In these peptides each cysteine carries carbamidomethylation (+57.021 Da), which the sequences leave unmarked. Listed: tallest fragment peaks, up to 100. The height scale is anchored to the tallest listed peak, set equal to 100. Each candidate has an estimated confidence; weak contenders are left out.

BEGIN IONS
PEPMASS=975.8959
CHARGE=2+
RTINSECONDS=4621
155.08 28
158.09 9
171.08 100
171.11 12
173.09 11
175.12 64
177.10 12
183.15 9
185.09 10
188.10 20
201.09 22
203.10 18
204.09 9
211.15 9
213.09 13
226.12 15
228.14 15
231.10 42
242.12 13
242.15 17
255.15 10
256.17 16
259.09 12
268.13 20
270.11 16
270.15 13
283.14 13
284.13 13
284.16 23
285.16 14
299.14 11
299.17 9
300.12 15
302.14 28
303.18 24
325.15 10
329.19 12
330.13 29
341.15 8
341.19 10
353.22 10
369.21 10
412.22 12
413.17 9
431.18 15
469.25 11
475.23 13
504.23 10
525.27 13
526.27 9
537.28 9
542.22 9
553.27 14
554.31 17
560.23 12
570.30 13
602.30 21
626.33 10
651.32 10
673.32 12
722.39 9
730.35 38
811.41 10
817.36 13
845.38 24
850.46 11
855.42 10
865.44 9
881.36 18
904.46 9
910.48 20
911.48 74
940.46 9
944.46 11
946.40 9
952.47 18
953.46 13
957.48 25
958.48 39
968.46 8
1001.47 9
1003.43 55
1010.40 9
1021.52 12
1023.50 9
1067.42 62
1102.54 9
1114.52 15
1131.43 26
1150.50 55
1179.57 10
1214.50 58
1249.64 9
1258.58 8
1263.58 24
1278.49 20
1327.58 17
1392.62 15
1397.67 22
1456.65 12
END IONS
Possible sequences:
  TEAEELFGETM[Oxidation]EM[Oxidation]MDR (weak)
  TEAEELFGETM[Oxidation]EMM[Oxidation]DR (very weak)
  TEAEELFGETMEM[Oxidation]M[Oxidation]DR (very weak)
Precursor neutral mass: 1949.777 Da
Peak annotations for the leading candidate: y1-NH3 at 158.09; y1 at 175.12; a2 at 203.10; b2-H2O at 213.09; b2 at 231.10; b3-H2O at 284.13; b3 at 302.14; b4-H2O at 413.17; b4 at 431.18; y4-CH4SO at 504.23; b5-H2O at 542.22; b5 at 560.23; b6 at 673.32; y7-CH4SO at 881.36; y8-CH4SO at 1010.40; y9-CH4SO at 1067.42; y9 at 1131.43; y10-CH4SO at 1214.50; y10 at 1278.49; y11-CH4SO at 1327.58

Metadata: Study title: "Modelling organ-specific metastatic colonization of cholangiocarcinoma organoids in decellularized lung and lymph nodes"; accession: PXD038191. Sample organism: Homo sapiens. The sample: material: decellularized lung tissue. The sample was digested using trypsin. Run on Orbitrap Fusion Lumos, fragmented with HCD.